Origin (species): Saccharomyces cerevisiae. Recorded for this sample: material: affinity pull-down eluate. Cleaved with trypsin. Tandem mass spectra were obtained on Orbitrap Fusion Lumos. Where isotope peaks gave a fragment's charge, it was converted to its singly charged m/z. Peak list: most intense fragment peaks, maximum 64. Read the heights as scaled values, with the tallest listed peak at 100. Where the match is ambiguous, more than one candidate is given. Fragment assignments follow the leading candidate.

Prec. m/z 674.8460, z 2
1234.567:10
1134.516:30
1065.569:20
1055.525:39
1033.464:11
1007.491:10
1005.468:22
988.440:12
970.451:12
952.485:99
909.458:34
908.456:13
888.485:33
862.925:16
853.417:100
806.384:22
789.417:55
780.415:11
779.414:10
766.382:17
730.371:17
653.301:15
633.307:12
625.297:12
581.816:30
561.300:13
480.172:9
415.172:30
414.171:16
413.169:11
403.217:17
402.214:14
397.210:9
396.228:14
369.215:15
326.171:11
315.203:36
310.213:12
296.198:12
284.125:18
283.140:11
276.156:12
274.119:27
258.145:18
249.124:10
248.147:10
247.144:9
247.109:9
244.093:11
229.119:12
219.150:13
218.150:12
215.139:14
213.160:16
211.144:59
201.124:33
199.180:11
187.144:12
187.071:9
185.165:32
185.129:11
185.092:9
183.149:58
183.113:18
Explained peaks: {"b2+": 187.07, "y2-H2O+": 258.15, "y2+": 276.16, "b3+": 284.13, "int PLV": 310.21, "int DPL": 326.17, "a4+": 369.22, "b4+": 397.21, "y10++": 581.82, "y5+": 653.30, "y6+": 766.38, "y7-CH4SO+": 789.42, "y7+": 853.42, "y8-CH4SO+": 888.49, "y8+": 952.49, "b10-H2O+": 1055.53, "y9+": 1065.57}
Matches:
  ADPLVSLM(+15.99)MVEK | moderate
  ADPLVSLMM(+15.99)VEK | very weak